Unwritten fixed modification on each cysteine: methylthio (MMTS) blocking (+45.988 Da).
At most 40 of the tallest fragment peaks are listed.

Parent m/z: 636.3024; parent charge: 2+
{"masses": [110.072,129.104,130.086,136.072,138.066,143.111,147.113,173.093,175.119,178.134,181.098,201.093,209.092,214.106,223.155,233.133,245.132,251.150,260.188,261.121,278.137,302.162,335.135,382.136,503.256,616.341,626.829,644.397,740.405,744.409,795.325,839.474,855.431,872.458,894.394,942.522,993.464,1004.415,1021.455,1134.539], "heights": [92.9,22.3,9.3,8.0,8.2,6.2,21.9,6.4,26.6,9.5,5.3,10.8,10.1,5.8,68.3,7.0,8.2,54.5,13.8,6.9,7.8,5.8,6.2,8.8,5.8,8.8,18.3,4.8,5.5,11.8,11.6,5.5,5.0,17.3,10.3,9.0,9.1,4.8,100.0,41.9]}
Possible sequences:
1) HLCQQLQAER - confident, 99%
Modified residues: only the fixed ones
Mass error: -0.6 ppm
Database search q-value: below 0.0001
Observed mass: 1270.590 Da
Stretches of unproven order: Q7-E9
Peaks accounted for: immonium H = 110.072 | y1 = 175.119 | a2 = 223.155 | b2 = 251.150 | b3-H2O = 382.136 | y4 = 503.256 | y5 = 616.341 | y7-NH3 = 855.431 | y7 = 872.458 | y8 = 1021.455 | y9 = 1134.539

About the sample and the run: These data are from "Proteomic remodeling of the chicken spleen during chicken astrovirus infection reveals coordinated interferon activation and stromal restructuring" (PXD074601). Source species: Gallus gallus. The study asks how chicken astrovirus infection, linked to white chick syndrome, changes the spleen proteome. Twenty-one-day-old specific-pathogen-free White Leghorn chickens were orally infected with the virus or given PBS, and spleens taken 4 days later were compared by label-free quantitative proteomics and integrated with earlier RNA-seq data. Sample details: strain: specific-pathogen-free White Leghorn; material: spleen; time: 4 days post-infection. Peptides were produced with trypsin as the protease. Spectrometer: Q Exactive.